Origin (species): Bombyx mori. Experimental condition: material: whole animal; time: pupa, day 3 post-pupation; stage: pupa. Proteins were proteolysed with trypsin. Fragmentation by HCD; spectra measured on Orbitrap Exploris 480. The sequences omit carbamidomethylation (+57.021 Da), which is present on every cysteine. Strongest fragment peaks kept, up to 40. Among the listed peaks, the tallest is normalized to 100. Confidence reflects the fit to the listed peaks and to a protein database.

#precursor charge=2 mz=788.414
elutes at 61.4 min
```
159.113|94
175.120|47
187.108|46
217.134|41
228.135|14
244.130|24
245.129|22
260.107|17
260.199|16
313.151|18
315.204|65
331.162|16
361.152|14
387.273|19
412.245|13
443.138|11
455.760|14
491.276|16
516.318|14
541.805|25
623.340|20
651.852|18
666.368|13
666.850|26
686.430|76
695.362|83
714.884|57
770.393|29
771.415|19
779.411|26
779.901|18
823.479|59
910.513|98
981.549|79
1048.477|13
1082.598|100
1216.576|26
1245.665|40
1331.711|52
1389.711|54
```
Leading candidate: SVGSYTASHGIELVR, firm, 99%
Mods: none
Monoisotopic mass: 1574.8053 Da
Cleavages seen: 10 of 14
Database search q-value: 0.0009
Protein match: alanine transaminase (A0A8R2LY49)
Location: 140-154
Taxon: Bombyx mori
Observed mass: 1574.813 Da
Residues the ladder does not order: S1-V2, H9-I11, L13-V14
Explained peaks:
mz,ion
175.120,y1 +R
387.273,y3 +LV
516.318,y4 +E
823.479,y7 +HGI
412.245,y7^2
910.513,y8 +S
455.760,y8^2
981.549,y9 +A
491.276,y9^2
1082.598,y10 +T
541.805,y10^2
1245.665,y11 +Y
623.340,y11^2
666.850,y12^2 +S
1389.711,y13 +G
695.362,y13^2
187.108,b2 +SV
244.130,b3 +G
331.162,b4 +S
313.151,b4-H2O
159.113,a2
779.411,prec-H2O^2
779.901,prec-NH3^2